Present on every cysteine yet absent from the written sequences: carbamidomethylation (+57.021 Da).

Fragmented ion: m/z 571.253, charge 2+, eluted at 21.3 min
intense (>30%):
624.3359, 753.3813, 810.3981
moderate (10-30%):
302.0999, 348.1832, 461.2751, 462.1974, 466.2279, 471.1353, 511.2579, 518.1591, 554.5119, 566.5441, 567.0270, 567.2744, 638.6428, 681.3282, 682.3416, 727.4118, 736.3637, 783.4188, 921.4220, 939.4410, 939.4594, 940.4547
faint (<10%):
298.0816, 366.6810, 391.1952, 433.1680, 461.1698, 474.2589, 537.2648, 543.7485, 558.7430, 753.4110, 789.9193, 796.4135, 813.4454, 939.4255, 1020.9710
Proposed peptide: SDEGEYLNSK
Certainty: firm
PTMs: none
Formula: C47H72N12O21
Theoretical neutral mass: 1140.4935 Da
Explained intensity: 48%
Cleavages seen: 6 of 9
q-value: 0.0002
Protein match: Phosphoenolpyruvate carboxykinase [GTP] (pckG, A0ABY6HWC6)
Protein's organism: Candidatus Lokiarchaeum
Precursor neutral mass: 1140.491 Da
Ions assigned: 302.0999 is internal-DEG | 348.1832 is y3+ | 391.1952 is internal-YLN | 461.2751 is y4+ | 624.3359 is y5+ | 736.3637 is y6-NH3+ | 753.3813 is y6+ | 810.3981 is y7+ | 921.4220 is y8-H2O+ | 939.4410 is y8+

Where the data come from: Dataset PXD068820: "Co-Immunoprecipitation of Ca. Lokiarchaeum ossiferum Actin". The sample material stems from Candidatus Lokiarchaeum ossiferum. Conditions of this sample: material: formaldehyde-crosslinked cell lysate; treatment: IgG beads (control); extract: immunoprecipitation, on-bead digest. The peptides result from digestion with trypsin. Spectra from timsTOF HT.